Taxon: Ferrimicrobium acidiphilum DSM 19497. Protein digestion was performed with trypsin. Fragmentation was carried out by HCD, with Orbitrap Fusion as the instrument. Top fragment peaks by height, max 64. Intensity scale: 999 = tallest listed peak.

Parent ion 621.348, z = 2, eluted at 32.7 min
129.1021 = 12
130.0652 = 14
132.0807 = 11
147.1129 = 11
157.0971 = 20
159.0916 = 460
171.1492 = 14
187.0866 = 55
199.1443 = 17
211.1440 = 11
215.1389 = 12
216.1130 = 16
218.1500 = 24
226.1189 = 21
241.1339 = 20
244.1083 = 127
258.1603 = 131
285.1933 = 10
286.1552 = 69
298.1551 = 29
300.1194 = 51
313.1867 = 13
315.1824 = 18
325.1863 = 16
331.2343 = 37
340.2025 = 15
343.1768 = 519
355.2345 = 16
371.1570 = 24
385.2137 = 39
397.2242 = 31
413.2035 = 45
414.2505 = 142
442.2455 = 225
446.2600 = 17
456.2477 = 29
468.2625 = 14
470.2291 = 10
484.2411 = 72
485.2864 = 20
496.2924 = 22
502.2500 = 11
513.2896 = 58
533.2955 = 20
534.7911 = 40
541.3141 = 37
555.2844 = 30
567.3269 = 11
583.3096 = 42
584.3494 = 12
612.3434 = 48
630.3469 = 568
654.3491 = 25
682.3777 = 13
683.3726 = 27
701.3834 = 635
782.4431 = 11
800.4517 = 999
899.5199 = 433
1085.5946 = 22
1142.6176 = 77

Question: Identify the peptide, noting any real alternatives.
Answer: VGWVVAPSDIAK (very strong)

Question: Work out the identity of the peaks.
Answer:
y8 800.4517
y7 701.3834
y6 630.3469
b3 343.1768
immonium W 159.0916
y9 899.5199
b4 442.2455
a4 414.2505
int WV-CO 258.1603
int GW 244.1083
y11 1142.6176
int PSDIA 484.2411
int WV 286.1552
int PSD 300.1194
int PSDI 413.2035
y10-NH3++ 534.7911
b5 541.3141
y3 331.2343
y7-H2O 683.3726
int APSD 371.1570
y2 218.1500
y10 1085.5946
y5 533.2955
b2 157.0971
a3 315.1824
y4 446.2600
int VV 199.1443
int GW-CO 216.1130
int VV-CO 171.1492
a2 129.1021
y8-H2O 782.4431
y1 147.1129

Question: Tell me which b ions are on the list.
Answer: b2, b3, b4 and b5.

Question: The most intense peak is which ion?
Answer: m/z 800.4517: y8, the last 8 residues (VAPSDIAK), charge 1+.

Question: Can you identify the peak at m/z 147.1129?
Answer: Identity of m/z 147.1129: y1 - the last residue (K), charge 1+.